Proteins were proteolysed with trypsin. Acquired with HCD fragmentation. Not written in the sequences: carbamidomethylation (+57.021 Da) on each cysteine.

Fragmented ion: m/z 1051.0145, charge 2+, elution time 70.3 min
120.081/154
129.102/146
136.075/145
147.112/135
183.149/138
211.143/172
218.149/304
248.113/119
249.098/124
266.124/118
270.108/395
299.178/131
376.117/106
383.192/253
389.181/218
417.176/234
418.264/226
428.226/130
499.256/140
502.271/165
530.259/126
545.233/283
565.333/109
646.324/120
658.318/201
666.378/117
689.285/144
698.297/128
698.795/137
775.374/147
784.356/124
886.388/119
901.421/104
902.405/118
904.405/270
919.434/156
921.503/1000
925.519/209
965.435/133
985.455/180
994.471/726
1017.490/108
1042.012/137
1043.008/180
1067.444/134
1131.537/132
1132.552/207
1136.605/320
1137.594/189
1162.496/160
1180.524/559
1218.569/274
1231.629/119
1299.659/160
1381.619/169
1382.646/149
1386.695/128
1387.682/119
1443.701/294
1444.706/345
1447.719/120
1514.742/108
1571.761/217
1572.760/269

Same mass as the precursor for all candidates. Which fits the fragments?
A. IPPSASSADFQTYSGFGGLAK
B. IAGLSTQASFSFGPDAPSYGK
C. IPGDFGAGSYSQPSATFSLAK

Answer: C

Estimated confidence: 99%
Fragment assignments: {"921.503": "y9", "994.471": "y20++", "1180.524": "b12", "270.108": "int. PGD", "1444.706": "y14 13C", "218.149": "y2", "1443.701": "y14", "545.233": "int. PGDFGA", "1572.760": "y16 13C", "383.192": "b4", "417.176": "int. PGDF", "418.264": "y4", "1571.761": "y16", "658.318": "b7", "211.143": "b2", "1299.659": "y12", "120.081": "Imm-F", "129.102": "y1-H2O", "136.075": "Imm-Y", "183.149": "a2", "1042.012": "p-H2O++", "147.112": "y1", "965.435": "b10", "1386.695": "y13", "530.259": "b5", "784.356": "b9-H2O", "666.378": "y6", "565.333": "y5", "1514.742": "y15"}